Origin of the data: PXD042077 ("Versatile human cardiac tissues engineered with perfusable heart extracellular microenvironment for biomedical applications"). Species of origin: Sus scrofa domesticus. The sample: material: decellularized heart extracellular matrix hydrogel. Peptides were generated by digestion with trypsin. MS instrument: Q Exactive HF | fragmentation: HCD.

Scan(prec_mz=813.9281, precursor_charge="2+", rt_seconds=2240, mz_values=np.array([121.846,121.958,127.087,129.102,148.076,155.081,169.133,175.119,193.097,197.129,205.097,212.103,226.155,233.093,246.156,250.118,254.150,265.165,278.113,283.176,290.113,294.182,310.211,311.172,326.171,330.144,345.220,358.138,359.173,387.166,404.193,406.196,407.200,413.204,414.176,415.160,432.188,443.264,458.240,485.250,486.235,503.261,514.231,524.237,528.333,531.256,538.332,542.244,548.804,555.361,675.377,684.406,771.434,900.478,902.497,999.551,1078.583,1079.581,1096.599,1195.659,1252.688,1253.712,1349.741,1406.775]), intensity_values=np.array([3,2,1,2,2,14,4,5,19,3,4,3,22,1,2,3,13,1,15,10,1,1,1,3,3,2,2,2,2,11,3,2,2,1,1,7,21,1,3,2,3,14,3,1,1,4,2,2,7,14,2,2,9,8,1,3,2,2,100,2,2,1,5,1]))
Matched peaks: y1+ +R at 175.119, y2+ +A at 246.156, y5+ +PIV at 555.361, y6+ +E at 684.406, y7+ +S at 771.434, y8+ +E at 900.478, y9+ +V at 999.551, y10+ +P at 1096.599, y10++ at 548.804, y11+ +V at 1195.659, y12+ +G at 1252.688, y13+ +P at 1349.741, y13++ at 675.377, y14+ +G at 1406.775, b2+ +[+57.0215]-YG at 278.113, b4+ +PG at 432.188, b5+ +V at 531.256, y5-NH3+ at 538.332, y10-H2O+ at 1078.583, y10-NH3+ at 1079.581, b4-H2O+ at 414.176, a1+ at 193.097, a2+ at 250.118, a4+ at 404.193, a5+ at 503.261, int GP-CO at 127.087, int GP at 155.081, int VP-CO at 169.133, int VP at 197.129, int GPG at 212.103, int PGV at 254.150, int PIV at 310.211, int GPGV at 311.172, int PVE at 326.171, int PVES at 413.204, int PVESE at 542.244
Candidate sequences:
- [+57.0215]-YGPGVPVESEPIVAR - moderate, 80%
Precursor neutral mass: 1625.842 Da